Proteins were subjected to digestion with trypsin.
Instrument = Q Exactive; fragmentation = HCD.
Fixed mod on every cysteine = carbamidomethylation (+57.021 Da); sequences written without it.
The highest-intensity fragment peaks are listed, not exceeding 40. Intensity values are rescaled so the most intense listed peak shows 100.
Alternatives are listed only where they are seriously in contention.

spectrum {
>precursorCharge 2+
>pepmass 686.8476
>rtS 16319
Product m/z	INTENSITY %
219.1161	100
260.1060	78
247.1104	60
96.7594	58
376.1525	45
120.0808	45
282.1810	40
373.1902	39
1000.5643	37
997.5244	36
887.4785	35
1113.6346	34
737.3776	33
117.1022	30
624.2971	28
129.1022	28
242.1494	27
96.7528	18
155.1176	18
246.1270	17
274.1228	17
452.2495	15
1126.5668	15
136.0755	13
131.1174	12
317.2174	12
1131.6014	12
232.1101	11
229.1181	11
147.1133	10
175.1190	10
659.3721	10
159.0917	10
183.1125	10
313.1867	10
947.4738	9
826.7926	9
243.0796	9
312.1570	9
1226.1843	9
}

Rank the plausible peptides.
M(ox)VEFILGDTGFK (99%)

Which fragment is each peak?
{"120.08": "imm F", "129.10": "y1-H2O", "147.11": "y1", "183.11": "b2-CH4SO", "219.12": "a2", "247.11": "b2", "312.16": "b3-CH4SO", "376.15": "b3", "452.25": "y4", "624.30": "y6", "737.38": "y7", "997.52": "y9", "1126.57": "y10"}

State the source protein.
Aminopeptidase (TRIADDRAFT_36517, B3S7T8, Trichoplax adhaerens), residues 403 to 414.